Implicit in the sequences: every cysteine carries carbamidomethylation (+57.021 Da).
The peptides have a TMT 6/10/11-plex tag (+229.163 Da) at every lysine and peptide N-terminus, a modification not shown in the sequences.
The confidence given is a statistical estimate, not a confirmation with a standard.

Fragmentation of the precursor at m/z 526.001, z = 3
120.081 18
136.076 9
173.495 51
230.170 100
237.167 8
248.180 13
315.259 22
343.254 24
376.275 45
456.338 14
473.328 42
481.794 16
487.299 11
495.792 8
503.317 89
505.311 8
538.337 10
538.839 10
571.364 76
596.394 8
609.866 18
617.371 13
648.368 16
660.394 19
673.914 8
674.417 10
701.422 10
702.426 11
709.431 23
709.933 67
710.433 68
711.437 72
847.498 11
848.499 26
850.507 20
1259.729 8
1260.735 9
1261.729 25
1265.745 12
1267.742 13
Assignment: no reliable match

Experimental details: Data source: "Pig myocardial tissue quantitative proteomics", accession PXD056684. Biological source: Sus scrofa domesticus. Sample conditions: strain: Large White; material: myocardial tissue. Proteolysis: trypsin. Note that the data were acquired on Orbitrap Fusion with HCD fragmentation.